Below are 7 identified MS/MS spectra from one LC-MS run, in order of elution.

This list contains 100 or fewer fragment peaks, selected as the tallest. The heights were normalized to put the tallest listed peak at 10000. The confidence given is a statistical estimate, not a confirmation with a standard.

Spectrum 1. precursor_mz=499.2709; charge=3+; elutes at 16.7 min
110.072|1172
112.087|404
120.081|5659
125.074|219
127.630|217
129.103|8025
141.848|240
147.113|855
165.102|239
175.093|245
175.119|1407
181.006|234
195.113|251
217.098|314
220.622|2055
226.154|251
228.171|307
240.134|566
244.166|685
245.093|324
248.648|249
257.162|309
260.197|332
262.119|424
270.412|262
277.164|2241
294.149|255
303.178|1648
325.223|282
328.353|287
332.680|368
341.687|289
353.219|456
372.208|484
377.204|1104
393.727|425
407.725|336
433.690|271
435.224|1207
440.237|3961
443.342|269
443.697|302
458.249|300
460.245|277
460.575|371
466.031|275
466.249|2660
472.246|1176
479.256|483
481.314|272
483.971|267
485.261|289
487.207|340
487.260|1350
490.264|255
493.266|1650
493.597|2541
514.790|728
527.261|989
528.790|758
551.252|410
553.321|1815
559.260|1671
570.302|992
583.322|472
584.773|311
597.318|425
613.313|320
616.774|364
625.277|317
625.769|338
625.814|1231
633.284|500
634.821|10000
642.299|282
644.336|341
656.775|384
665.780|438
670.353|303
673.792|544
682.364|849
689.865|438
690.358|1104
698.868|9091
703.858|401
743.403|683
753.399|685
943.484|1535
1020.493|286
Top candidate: VKERTEAELHQR
Estimated confidence: 99%
Bonds covered: 10 of 11
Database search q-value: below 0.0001
Protein's organism: Drosophila melanogaster
Ions assigned:
175.119: y1
303.178: y2
440.237: y3
220.622: y3^2
553.321: y4
277.164: y4^2
682.364: y5
341.687: y5^2
753.399: y6
377.204: y6^2
570.302: y9^2
634.821: y10^2
698.868: y11^2
466.249: y11^3
228.171: b2
257.162: b4^2
743.403: b6
372.208: b6^2
407.725: b7^2
943.484: b8
472.246: b8^2
528.790: b9^2
597.318: b10^2
332.680: y5-18^2
625.814: y10-18^2
689.865: y11-18^2
690.358: y11-17^2
248.648: b4-17^2
493.266: precursor-18^3
493.597: precursor-17^3
110.072: immonium H
112.087: immonium R-17

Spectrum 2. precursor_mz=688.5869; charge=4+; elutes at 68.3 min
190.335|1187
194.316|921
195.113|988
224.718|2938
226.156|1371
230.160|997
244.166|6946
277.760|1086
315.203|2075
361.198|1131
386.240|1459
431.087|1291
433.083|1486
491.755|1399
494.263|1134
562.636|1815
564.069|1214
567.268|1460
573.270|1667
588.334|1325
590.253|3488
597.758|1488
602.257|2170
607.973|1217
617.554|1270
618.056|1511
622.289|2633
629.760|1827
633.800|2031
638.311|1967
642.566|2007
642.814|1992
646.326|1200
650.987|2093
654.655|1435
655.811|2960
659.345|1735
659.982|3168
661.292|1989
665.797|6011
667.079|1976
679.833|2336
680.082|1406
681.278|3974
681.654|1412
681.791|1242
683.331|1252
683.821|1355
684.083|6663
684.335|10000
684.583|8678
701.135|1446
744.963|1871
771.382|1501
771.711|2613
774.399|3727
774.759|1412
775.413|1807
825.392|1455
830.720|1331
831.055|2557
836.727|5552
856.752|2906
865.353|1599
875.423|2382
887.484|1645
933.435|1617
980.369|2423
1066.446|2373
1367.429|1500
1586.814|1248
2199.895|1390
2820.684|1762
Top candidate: SPTHQQEEEHTGVKFEIGESKEPK
Estimated confidence: 90%
Bonds covered: 7 of 23
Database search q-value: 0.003
Protein's organism: Drosophila melanogaster
Ions assigned:
244.166: y2
588.334: y5
774.399: y7
887.484: y8
562.636: y15^3
642.566: y22^4
1066.446: b9
602.257: b10^2
622.289: b16^3
659.982: b17^3
836.727: b22^3
226.156: y2-18
684.083: precursor-18^4
684.335: precursor-17^4
386.240: int TGVK
642.814: y22^4 M+1
684.583: precursor-17^4 M+1

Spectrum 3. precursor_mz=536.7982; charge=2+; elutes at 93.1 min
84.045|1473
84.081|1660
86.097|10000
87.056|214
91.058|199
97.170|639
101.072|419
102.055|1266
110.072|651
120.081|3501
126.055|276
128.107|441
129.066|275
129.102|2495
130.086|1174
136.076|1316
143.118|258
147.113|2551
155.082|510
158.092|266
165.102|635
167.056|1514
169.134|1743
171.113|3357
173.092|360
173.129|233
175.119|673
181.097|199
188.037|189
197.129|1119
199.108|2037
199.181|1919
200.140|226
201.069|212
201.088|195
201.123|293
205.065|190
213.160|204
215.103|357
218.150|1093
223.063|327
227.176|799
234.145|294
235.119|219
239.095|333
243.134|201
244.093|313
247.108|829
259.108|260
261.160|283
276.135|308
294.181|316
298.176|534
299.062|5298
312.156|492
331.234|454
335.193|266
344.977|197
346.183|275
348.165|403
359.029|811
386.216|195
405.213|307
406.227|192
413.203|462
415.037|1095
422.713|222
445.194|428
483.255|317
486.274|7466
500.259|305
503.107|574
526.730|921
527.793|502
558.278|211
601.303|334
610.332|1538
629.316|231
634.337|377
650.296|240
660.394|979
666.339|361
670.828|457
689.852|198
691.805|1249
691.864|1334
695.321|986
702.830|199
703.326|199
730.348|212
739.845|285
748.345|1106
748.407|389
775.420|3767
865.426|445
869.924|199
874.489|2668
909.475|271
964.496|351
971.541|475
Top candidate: TPVDSELLAK
Estimated confidence: 99%
Bonds covered: 7 of 9
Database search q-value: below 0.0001
Protein's organism: Drosophila melanogaster
Ions assigned:
147.113: y1
218.150: y2
331.234: y3
660.394: y6
775.420: y7
874.489: y8
971.541: y9
486.274: y9^2
199.108: b2
298.176: b3
413.203: b4
129.102: y1-18
130.086: y1-17
200.140: y2-18
201.123: y2-17
181.097: b2-18
171.113: a2
527.793: precursor-18^2
169.134: int PV-28
197.129: int PV
199.181: int LL-28
215.103: int VD
227.176: int LL
243.134: int EL
312.156: int PVD
445.194: int DSEL
84.045: immonium E-18
84.081: immonium K-17
86.097: immonium L/I
102.055: immonium E

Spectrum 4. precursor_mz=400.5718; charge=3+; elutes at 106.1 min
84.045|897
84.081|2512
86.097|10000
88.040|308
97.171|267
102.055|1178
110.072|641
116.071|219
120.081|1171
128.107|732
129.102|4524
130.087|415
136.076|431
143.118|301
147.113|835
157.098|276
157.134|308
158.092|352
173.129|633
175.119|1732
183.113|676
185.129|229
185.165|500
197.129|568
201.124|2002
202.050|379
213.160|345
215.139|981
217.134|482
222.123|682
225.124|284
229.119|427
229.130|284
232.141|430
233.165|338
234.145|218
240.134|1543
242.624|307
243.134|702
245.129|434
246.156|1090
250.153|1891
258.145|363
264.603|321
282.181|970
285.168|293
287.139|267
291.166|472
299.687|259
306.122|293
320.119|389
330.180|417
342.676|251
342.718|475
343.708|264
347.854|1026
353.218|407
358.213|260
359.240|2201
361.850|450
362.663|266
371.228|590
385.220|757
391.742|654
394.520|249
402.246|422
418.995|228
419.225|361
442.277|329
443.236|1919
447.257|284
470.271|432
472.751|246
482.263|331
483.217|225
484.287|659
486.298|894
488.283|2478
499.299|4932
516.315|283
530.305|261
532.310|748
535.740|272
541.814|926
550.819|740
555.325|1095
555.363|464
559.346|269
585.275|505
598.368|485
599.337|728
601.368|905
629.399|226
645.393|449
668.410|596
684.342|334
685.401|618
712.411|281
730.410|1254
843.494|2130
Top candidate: VEKLEIELAR
Estimated confidence: 99%
Bonds covered: 9 of 9
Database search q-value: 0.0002
Protein's organism: Drosophila melanogaster
Ions assigned:
175.119: y1
246.156: y2
359.240: y3
488.283: y4
601.368: y5
730.410: y6
843.494: y7
486.298: y8^2
550.819: y9^2
229.119: b2
599.337: b5
158.092: y1-17
229.130: y2-17
470.271: y4-18
541.814: y9-18^2
291.166: b5-18^2
201.124: a2
353.218: int EKL-18
371.228: int EKL
84.045: immonium E-18
84.081: immonium K-17
86.097: immonium L/I
102.055: immonium E

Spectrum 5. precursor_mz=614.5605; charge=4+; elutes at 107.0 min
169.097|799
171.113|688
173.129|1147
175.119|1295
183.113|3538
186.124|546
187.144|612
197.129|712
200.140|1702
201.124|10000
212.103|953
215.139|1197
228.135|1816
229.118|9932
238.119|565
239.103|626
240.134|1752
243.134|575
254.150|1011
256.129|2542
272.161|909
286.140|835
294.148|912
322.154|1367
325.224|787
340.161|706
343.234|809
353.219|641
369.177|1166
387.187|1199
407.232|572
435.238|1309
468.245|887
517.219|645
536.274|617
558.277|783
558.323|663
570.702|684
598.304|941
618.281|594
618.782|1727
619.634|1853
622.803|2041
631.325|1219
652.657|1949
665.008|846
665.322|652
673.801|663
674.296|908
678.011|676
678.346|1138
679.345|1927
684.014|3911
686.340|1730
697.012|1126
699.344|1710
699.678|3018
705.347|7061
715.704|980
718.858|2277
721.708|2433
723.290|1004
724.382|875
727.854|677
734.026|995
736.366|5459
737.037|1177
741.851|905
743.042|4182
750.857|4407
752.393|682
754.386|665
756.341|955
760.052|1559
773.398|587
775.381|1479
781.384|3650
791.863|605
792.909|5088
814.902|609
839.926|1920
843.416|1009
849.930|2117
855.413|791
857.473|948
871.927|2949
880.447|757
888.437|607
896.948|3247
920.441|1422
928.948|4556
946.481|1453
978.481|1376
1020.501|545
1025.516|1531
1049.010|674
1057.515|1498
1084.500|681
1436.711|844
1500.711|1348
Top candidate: IDIGTVNGGKPAFTGM(+15.99)SKEELM(+15.99)K
Estimated confidence: 99%
Bonds covered: 16 of 22
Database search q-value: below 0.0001
Protein's organism: Drosophila melanogaster
Ions assigned:
294.148: y2
407.232: y3
536.274: y4
665.322: y5
880.447: y7
1084.500: y9
1500.711: y13
750.857: y13^2
814.902: y14^2
843.416: y15^2
871.927: y16^2
928.948: y17^2
619.634: y17^3
978.481: y18^2
652.657: y18^3
686.340: y19^3
1057.515: y20^2
705.347: y20^3
743.042: y21^3
781.384: y22^3
229.118: b2
343.234: y3-64
1436.711: y13-64
718.858: y13-64^2
741.851: y13-18^2
839.926: y16-64^2
896.948: y17-64^2
920.441: y17-17^2
946.481: y18-64^2
1020.501: y19-17^2
1025.516: y20-64^2
1049.010: y20-17^2
752.393: b8-18
201.124: a2
169.097: int PA
171.113: int IG
186.124: int GK
215.139: int EL-28
243.134: int EL
254.150: int IGT-18
272.161: int IGT
286.140: int DIG
369.177: int KEE-18
387.187: int KEE

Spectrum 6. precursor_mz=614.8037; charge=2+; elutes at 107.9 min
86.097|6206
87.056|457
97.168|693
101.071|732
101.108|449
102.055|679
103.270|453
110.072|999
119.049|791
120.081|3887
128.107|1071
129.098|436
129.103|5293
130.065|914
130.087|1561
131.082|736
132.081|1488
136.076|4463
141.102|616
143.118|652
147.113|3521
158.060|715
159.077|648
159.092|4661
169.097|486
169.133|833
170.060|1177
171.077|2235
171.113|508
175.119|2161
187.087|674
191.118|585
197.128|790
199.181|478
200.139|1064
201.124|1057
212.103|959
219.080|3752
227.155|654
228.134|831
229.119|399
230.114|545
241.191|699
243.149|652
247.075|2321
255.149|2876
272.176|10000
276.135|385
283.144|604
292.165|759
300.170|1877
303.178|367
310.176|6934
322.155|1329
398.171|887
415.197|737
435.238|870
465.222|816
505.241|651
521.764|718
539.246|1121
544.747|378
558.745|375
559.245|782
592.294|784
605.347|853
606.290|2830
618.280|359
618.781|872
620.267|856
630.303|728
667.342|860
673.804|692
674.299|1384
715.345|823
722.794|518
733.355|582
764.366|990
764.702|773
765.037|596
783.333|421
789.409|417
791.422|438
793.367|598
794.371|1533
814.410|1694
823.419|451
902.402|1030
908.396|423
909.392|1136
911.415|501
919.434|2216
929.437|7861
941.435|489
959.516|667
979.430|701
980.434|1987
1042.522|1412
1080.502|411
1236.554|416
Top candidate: WIDFKNDYK
Estimated confidence: 99%
Bonds covered: 7 of 8
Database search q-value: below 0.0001
Protein's organism: Drosophila melanogaster
Ions assigned:
147.113: y1
310.176: y2
539.246: y4
667.342: y5
814.410: y6
929.437: y7
465.222: y7^2
1042.522: y8
521.764: y8^2
300.170: b2
415.197: b3
919.434: b7
129.103: y1-18
130.087: y1-17
292.165: y2-18
902.402: b7-17
272.176: a2
606.290: precursor-17^2
201.124: int ID-28
229.119: int ID
505.241: int DFKN
86.097: immonium L/I
87.056: immonium N
101.108: immonium K
120.081: immonium F
136.076: immonium Y
159.092: immonium W

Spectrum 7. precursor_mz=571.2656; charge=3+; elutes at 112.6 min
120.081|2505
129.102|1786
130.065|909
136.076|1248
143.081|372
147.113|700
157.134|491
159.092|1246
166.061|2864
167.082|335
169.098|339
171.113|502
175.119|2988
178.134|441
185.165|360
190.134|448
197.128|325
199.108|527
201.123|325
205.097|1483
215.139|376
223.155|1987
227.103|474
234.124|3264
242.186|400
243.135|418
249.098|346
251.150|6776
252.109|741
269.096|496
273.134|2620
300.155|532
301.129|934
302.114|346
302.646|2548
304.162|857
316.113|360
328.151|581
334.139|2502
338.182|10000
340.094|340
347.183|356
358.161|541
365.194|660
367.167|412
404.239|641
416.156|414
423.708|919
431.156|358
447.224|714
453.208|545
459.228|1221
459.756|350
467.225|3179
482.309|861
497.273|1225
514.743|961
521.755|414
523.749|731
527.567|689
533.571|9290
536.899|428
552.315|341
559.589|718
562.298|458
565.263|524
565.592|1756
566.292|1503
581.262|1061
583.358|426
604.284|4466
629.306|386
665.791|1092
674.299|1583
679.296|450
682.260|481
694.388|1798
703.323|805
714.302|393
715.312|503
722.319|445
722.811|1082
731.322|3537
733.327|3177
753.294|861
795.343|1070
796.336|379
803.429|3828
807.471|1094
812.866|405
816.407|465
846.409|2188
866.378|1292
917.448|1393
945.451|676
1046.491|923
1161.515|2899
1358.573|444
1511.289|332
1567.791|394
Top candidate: LHNWDEALEHYER
Estimated confidence: 99%
Bonds covered: 12 of 12
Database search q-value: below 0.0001
Ions assigned:
175.119: y1
304.162: y2
467.225: y3
604.284: y4
302.646: y4^2
733.327: y5
367.167: y5^2
846.409: y6
423.708: y6^2
917.448: y7
459.228: y7^2
1046.491: y8
523.749: y8^2
1161.515: y9
581.262: y9^2
674.299: y10^2
731.322: y11^2
533.571: y12^3
251.150: b2
365.194: b3
795.343: b6
866.378: b7
715.312: y5-18
358.161: y5-18^2
514.743: y8-18^2
665.791: y10-17^2
722.319: y11-18^2
722.811: y11-17^2
347.183: b3-18
223.155: a2
565.263: precursor-18^3
565.592: precursor-17^3
215.139: int LE-28
243.135: int LE
252.109: int HN
273.134: int NW-28
301.129: int NW
302.114: int WD
316.113: int DEA
416.156: int NWD
431.156: int WDE
136.076: immonium Y
159.092: immonium W

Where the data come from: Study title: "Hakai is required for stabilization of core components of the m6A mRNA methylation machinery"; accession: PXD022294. Origin (species): Drosophila melanogaster. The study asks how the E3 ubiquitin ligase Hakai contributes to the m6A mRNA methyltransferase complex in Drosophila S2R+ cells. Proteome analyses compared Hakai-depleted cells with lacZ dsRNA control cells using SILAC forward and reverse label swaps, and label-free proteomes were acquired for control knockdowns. Sample details: strain: S2R+; material: cells; genotype: control knockdown (lacZ dsRNA). Proteins were digested with trypsin. MS instrument: Q Exactive Plus | fragmentation: HCD.